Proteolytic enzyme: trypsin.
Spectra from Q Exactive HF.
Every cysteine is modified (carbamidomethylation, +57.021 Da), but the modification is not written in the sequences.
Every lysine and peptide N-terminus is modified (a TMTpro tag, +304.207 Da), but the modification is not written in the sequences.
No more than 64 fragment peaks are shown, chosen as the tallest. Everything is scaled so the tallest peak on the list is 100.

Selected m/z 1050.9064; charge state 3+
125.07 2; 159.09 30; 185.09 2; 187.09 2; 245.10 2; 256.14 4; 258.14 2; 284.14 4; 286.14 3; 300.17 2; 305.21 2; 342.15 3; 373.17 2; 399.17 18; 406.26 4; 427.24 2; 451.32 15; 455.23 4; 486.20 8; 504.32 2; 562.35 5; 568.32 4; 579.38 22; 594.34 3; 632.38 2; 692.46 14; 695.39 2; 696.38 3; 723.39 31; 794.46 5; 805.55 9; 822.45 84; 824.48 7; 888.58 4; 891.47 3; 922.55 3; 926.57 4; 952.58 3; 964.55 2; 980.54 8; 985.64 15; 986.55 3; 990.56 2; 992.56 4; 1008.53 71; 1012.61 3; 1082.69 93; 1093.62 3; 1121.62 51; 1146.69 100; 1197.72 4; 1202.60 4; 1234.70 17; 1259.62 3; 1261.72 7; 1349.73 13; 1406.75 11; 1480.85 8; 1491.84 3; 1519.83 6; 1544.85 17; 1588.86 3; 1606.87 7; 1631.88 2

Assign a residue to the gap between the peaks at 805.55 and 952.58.
That is a gap of 147.03, so it matches methionine (M) with oxidation (residue mass 147.04).

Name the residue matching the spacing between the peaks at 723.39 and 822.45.
The gap is 99.06, which matches valine (V), residue mass 99.07.

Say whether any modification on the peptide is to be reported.
Yes, it bears oxidation on M18.

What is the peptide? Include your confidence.
* TTSEVWLIDGLSPWDPPM(ox)LIQK (confidence 0.99)

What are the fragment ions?
159.09 is Imm-W, 185.09 is internal SP, 245.10 is internal PM(ox), 256.14 is internal PW-CO, 258.14 is internal GLS, 284.14 is internal PW, 286.14 is internal IDG, 300.17 is internal WL, 305.21 is intact tag, 342.15 is internal PPM(ox), 373.17 is internal DGLS, 399.17 is internal PWD, 406.26 is b1, 451.32 is y1, 455.23 is internal PPM(ox)L, 486.20 is internal SPWD, 562.35 is y2-NH3, 568.32 is internal PPM(ox)LI, 579.38 is y2, 594.34 is b3, 692.46 is y3, 695.39 is a4, 696.38 is internal PPM(ox)LIQ, 723.39 is b4, 794.46 is a5, 805.55 is y4, 822.45 is b5, 888.58 is y5-CH4SO, 952.58 is y5, 980.54 is a6, 985.64 is y6-CH4SO, 1008.53 is b6, 1082.69 is y7-CH4SO, 1093.62 is a7, 1121.62 is b7, 1146.69 is y7, 1197.72 is y8-CH4SO, 1234.70 is b8, 1261.72 is y8, 1349.73 is b9, 1406.75 is b10, 1480.85 is y10-CH4SO, 1491.84 is a11, 1519.83 is b11, 1544.85 is y10, 1588.86 is b12-H2O, 1606.87 is b12, 1631.88 is y11